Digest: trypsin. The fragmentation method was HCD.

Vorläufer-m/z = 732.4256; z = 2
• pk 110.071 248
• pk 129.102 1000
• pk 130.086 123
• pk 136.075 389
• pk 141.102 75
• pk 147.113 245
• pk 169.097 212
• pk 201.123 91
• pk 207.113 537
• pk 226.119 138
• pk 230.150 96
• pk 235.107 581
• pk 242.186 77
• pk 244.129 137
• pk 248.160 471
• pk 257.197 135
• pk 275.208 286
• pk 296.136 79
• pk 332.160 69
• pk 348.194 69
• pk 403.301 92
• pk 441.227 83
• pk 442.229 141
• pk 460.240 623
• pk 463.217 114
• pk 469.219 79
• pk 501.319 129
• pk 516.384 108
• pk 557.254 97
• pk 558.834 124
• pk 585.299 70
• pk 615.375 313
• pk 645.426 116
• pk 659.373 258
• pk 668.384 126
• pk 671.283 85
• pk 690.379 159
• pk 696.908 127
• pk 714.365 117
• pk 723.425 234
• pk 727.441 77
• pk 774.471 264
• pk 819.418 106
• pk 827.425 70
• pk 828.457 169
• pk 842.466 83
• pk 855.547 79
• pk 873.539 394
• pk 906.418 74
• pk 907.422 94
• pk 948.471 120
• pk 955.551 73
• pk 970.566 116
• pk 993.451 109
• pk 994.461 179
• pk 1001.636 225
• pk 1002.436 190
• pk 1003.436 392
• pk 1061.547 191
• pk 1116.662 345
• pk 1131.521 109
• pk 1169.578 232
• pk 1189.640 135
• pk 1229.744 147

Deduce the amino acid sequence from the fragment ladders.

The precursor at m/z 732.4256, charge 2+, has a neutral mass of 1462.837 Da.

Reading from the C-terminal end, the y series starts at water plus a proton (19.018):
y1 147.113: +128.095 = K
y2 275.208: +128.095 = K
y3 403.301: +128.093 = K
y4 516.384: +113.083 = L/I
y5 645.426: +129.042 = E
y6 774.471: +129.045 = E
y7 873.539: +99.068 = V
y8 1001.636: +128.097 = K
y9 1116.662: +115.026 = a gap consistent with D
y10 1229.744: +113.082 = L/I
Subtract the last y ion from the whole peptide (MH+): 234.10 = maybe A + Y, or F + S, or H + P; order not shown

b fragments, read from the N-terminus, starting with one proton (1.007):
b2 235.107: +234.100 = maybe A + Y, or F + S, or H + P; order not shown
b3 348.194: +113.087 = L/I
b4 463.217: +115.023 = a gap consistent with D
b6 690.379: +227.162 = maybe K + V; order not shown
b7 819.418: +129.039 = E
b8 948.471: +129.053 = E
b9 1061.547: +113.076 = L/I
b10 1189.640: +128.093 = K
Going from the last b ion to the whole peptide (MH+ minus water): 256.19 = a gap consistent with K + K

Combined: [234.100]L[115.023]KVEELKKK. These steps give only the mass of each gap. L = Leu or Ile.

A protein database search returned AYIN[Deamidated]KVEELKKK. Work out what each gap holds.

- AY: calculated 234.100, observed 234.100
- N[Deamidated]: calculated 115.027, observed 115.023
The whole peptide comes to 1462.840 Da, against 1462.837 measured.

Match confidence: very strong
Identified fragments:
y1-H2O+	129.102
y1-NH3+	130.086
imm Y	136.075
y1+	147.113
a2+	207.113
b2+	235.107
internal-LK	242.186
internal-N[Deamidated]K	244.129
y2-H2O+	257.197
y2+	275.208
b3+	348.194
y3+	403.301
b4+	463.217
y8++	501.319
y4+	516.384
y9++	558.834
y10++	615.375
y5+	645.426
b11++	659.373
b6+	690.379
y11++	696.908
precursor-H2O++	723.425
y6+	774.471
b7+	819.418
y7+	873.539
b8+	948.471
y8+	1001.636
b9+	1061.547
y9+	1116.662
b10+	1189.640
y10+	1229.744